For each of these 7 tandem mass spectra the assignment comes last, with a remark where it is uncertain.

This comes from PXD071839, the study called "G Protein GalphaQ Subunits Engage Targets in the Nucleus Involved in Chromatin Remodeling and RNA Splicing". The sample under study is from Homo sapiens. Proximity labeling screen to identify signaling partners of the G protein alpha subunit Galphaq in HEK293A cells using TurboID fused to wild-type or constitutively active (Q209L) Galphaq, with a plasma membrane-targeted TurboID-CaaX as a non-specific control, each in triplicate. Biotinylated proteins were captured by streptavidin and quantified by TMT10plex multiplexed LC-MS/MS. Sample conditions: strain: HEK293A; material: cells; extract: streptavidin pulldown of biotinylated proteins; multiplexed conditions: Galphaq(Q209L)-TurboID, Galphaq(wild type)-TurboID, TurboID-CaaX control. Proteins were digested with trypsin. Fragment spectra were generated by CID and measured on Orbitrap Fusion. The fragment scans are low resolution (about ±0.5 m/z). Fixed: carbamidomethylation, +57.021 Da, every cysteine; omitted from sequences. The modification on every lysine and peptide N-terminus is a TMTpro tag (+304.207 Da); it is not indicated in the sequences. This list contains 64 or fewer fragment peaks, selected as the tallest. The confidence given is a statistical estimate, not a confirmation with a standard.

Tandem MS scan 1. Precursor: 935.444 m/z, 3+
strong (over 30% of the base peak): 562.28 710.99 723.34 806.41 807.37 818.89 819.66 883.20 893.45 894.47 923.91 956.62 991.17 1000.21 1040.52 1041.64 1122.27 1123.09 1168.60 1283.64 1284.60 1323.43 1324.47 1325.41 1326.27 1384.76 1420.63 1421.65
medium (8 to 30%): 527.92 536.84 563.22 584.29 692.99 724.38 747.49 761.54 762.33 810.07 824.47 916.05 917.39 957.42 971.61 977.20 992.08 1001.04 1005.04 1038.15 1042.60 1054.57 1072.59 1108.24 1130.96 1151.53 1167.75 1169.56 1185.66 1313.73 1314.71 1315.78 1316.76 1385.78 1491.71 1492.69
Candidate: AMTDTFTLQAHDQFSPFS[-18.0106]SSSGR - very weak, 20%; else AMTDTFTLQAHDQFSPFSS[-18.0106]SSGR - very weak, 20%; else AMTDTFTLQAHDQFSPFSSS[-18.0106]SGR - very weak, 20%; else AMTDTFTLQAHDQFSPFSSSS[-18.0106]GR - very weak, 20%
The doubt is over which residue is modified.
Observed mass: 2803.310 Da
Assignments (best match): 536.84: b(7)(2+), 562.28: y(6), 563.22: y(6) M+1, 692.99: b(10)(2+), 710.99: y(13)(2+), 723.34: b(4), 724.38: b(4) M+1, 761.54: b(11)(2+), 806.41: y(8), 807.37: y(8) M+1, 818.89: b(12)(2+), 824.47: b(5), 883.20: b(13)(2+), 893.45: y(9), 894.47: y(9) M+1, 917.39: y(17)(2+), 956.62: b(14)(2+), 971.61: b(6), 991.17: y(18)(2+), 1000.21: b(15)(2+), 1040.52: y(10), 1054.57: b(7)-H2O, 1072.59: b(7), 1122.27: b(17)(2+), 1151.53: y(11)-NH3, 1168.60: y(11), 1169.56: y(11) M+1, 1185.66: b(8), 1283.64: y(12), 1284.60: y(12) M+1, 1313.73: b(9), 1314.71: b(9) M+1, 1384.76: b(10), 1385.78: b(10) M+1, 1420.63: y(13), 1421.65: y(13) M+1, 1491.71: y(14), 1492.69: y(14) M+1

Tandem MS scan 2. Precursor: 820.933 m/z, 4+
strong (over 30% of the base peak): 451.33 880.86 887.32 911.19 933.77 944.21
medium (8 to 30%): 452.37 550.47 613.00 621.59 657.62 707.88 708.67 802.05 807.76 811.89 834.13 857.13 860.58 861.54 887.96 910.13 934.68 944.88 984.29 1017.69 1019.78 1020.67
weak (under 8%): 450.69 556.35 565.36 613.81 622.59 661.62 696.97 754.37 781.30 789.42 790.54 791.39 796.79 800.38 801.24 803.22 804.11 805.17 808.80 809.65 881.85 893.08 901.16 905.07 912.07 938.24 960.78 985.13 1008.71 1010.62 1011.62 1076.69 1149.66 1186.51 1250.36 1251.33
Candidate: IIEEAPATIATPAVFEHM[+15.9949]EQ[+0.9840]CAVK - moderate, 80%; else IIEEAPATIATPAVFEHM[+15.9949]EQCAVK at M+1 - very weak, 10%
A deamidated peptide is hard to tell from a heavier isotope of the unmodified one.
Observed mass: 3279.703 Da
Assignments (best match): 451.33: y(1), 452.37: y(1) M+1, 550.47: y(2), 621.59: y(3), 657.62: b(10)(2+), 789.42: b(4), 860.58: b(5), 861.54: b(5) M+1, 933.77: y(13)(2+), 1010.62: b(7)-H2O, 1076.69: y(16)(2+)

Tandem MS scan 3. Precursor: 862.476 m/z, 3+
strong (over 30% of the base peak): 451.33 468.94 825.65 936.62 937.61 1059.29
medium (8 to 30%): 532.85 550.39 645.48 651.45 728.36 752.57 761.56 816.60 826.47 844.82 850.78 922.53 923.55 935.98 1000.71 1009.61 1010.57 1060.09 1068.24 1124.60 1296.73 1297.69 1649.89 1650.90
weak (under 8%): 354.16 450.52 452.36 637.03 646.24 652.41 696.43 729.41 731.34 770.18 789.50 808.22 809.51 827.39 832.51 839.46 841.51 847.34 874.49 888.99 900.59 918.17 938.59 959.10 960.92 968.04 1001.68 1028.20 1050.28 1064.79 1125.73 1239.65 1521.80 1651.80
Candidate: IYDILSDN[+0.9840]GPQQPSTTVK - very strong, 98%
Modified residues: deamidation on N8 | Backbone bonds with an ion: 14 of 17 | Observed mass: 2584.406 Da | Residues the ladder does not order: I1-D3, P10-Q11
Assignments: 451.33: y(1), 452.36: y(1) M+1, 468.94: y(6)(2+), 532.85: y(7)(2+), 550.39: y(2), 645.48: y(9)(2+), 651.45: y(3), 652.41: y(3) M+1, 696.43: b(3), 731.34: y(11)(2+), 752.57: y(4), 761.56: b(11)(2+), 809.51: b(4), 816.60: b(12)-H2O(2+), 825.65: b(12)(2+), 832.51: y(13)(2+), 839.46: y(5), 888.99: y(14)(2+), 922.53: b(5), 923.55: b(5) M+1, 936.62: y(6), 937.61: y(6) M+1, 959.10: b(15)-H2O(2+), 968.04: b(15)(2+), 1009.61: b(6), 1010.57: b(6) M+1, 1059.29: b(17)-H2O(2+), 1064.79: y(7), 1068.24: b(17)(2+), 1124.60: b(7), 1125.73: b(7) M+1, 1239.65: b(8), 1296.73: b(9), 1297.69: b(9) M+1, 1521.80: b(11), 1649.89: b(12), 1650.90: b(12) M+1

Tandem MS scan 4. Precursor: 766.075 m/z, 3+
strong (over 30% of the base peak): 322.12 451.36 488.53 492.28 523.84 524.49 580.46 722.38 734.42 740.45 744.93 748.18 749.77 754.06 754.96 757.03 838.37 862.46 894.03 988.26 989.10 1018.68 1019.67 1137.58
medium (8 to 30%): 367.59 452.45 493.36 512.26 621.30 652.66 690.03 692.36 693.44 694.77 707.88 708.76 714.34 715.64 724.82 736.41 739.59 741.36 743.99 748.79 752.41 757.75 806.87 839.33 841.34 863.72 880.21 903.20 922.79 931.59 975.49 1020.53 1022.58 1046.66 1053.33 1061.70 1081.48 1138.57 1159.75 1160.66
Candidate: LSEEVLALN[+0.9840]GDQTEGIFR - strong, 85%
Modified residues: deamidation on N9 | Backbone bonds with an ion: 10 of 17 | Observed mass: 2295.203 Da | Residues the ladder does not order: L1-V5, G10-Q12, G15-I16
Assignments: 322.12: y(2), 492.28: y(4), 493.36: y(4) M+1, 621.30: y(5), 722.38: y(6), 838.37: b(13)(2+), 862.46: b(5), 894.03: b(14)-H2O(2+), 903.20: b(14)(2+), 975.49: b(6), 988.26: b(16)(2+), 1022.58: y(9), 1046.66: b(7), 1061.70: b(17)(2+), 1137.58: y(10), 1138.57: y(10) M+1, 1159.75: b(8)

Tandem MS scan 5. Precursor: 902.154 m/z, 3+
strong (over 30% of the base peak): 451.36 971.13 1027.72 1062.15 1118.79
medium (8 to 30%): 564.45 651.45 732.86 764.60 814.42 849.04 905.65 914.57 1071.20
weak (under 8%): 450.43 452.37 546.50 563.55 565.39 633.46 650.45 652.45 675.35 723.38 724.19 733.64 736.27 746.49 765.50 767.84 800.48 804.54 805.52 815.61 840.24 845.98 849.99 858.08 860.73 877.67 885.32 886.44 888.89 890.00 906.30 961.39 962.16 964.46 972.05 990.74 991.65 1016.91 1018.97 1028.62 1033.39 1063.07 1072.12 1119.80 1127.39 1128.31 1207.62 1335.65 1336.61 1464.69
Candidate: QEIECQN[+0.9840]QEYSLLLSIK - moderate, 70%; else QEIECQ[+0.9840]NQEYSLLLSIK - very weak, 20%; else QEIECQNQ[+0.9840]EYSLLLSIK - very weak, 5%
The doubt is over which residue is modified.
Observed mass: 2703.440 Da
Assignments (best match): 451.36: y(1), 452.37: y(1) M+1, 564.45: y(2), 565.39: y(2) M+1, 651.45: y(3), 652.45: y(3) M+1, 675.35: b(3), 732.86: b(9)(2+), 764.60: y(4), 765.50: y(4) M+1, 804.54: b(4), 805.52: b(10)-H2O(2+), 814.42: b(10)(2+), 849.04: b(11)-H2O(2+), 858.08: b(11)(2+), 877.67: y(5), 905.65: b(12)-H2O(2+), 914.57: b(12)(2+), 971.13: b(13)(2+), 990.74: y(6), 1027.72: b(14)(2+), 1062.15: b(15)-H2O(2+), 1071.20: b(15)(2+), 1118.79: b(16)-H2O(2+), 1335.65: b(8), 1336.61: b(8) M+1, 1464.69: b(9)

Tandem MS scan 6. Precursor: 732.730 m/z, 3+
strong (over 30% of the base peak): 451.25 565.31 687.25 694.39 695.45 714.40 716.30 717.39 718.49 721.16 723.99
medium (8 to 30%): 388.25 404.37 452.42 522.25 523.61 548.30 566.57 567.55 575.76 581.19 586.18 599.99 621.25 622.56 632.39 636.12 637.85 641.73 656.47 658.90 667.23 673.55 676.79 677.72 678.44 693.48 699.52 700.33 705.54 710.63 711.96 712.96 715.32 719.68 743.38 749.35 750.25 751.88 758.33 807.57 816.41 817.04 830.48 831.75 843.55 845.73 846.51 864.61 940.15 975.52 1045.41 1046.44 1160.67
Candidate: VQ[+0.9840]ALEEANNDLENK - strong, 90%
Modified residues: deamidation on Q2 | Backbone bonds with an ion: 10 of 13 | Observed mass: 2195.168 Da | Residues the ladder does not order: V1-L4
Assignments: 404.37: y(4)(2+) or b(1), 451.25: y(1), 452.42: y(1) M+1, 548.30: y(2)-NH3, 565.31: y(2), 575.76: y(7)(2+), 637.85: b(9)(2+), 694.39: y(3), 695.45: b(10)(2+), 717.39: b(4), 751.88: b(11)(2+), 807.57: y(4) or b(12)-H2O(2+), 816.41: b(12)(2+), 846.51: b(5), 975.52: b(6), 1046.44: b(7), 1160.67: b(8)

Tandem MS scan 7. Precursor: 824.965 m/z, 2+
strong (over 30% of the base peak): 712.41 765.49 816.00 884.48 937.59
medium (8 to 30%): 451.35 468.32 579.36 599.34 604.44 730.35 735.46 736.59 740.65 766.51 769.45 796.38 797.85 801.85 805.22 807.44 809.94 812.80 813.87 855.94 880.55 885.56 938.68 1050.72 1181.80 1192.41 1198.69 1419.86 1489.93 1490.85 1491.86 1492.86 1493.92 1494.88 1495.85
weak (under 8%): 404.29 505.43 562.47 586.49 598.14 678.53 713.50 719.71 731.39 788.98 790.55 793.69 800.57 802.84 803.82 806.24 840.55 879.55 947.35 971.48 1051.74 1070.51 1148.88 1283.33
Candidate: YMIGN[+0.9840]SVQK - very strong, 99%
Modified residues: deamidation on N5 | Backbone bonds with an ion: 8 of 8 | Observed mass: 1647.915 Da | Residues the ladder does not order: none
Assignments: 451.35: y(1), 468.32: b(1), 562.47: y(2)-NH3, 579.36: y(2), 599.34: b(2), 678.53: y(3), 712.41: b(3), 713.50: b(3) M+1, 765.49: y(4), 766.51: y(4) M+1, 769.45: b(4), 816.00: precursor-H2O(2+), 880.55: y(5), 884.48: b(5), 885.56: b(5) M+1, 937.59: y(6), 938.68: y(6) M+1, 971.48: b(6), 1050.72: y(7), 1051.74: y(7) M+1, 1070.51: b(7), 1181.80: y(8), 1198.69: b(8)